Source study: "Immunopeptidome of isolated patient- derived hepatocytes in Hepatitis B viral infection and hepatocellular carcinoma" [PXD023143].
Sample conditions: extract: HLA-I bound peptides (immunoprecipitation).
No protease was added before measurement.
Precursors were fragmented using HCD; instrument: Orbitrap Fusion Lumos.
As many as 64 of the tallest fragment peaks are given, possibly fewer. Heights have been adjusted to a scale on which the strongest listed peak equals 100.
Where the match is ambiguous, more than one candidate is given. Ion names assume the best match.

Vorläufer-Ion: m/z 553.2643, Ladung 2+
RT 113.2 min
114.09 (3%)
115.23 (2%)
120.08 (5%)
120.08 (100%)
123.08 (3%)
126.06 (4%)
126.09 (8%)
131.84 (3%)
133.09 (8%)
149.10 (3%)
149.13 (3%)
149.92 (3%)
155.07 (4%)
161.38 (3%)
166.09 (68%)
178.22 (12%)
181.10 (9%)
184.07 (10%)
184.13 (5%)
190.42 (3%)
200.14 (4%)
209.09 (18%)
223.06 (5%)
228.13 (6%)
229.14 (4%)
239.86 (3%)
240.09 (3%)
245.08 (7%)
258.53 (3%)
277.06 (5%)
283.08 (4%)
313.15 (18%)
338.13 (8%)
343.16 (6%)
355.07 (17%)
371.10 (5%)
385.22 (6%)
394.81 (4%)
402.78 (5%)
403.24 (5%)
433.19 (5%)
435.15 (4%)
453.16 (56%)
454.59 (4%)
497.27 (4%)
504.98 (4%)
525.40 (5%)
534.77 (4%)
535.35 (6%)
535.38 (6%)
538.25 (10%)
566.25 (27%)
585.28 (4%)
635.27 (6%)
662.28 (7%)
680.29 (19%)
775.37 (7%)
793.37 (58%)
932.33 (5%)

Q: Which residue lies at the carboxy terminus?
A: Phenylalanine, symbol F.

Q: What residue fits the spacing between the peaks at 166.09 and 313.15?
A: The spacing of 147.06 matches phenylalanine (F), whose residue mass is 147.07.

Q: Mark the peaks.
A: 166.09: y1 +F | 313.15: y2 +F | 209.09: b2 +[Gln->pyro-Glu]-QP | 338.13: b3 +E | 453.16: b4 +D | 566.25: b5 +L | 680.29: b6 +N | 793.37: b7 +L | 435.15: b4-H2O | 662.28: b6-H2O | 775.37: b7-H2O | 181.10: a2 | 538.25: a5 | 200.14: int LN-CO | 228.13: int LN | 245.08: int ED | 343.16: int DLN | 120.08: imm(F)

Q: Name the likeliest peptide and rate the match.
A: {"[Gln->pyro-Glu]-QPEDLNLFF": "confident"}

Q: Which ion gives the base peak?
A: The ion at m/z 120.08 is imm(F), corresponding to the immonium ion of phenylalanine.

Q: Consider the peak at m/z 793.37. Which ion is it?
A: Peak at m/z 793.37, assigned b7: the first 7 residues (QPEDLNL), charge 1+.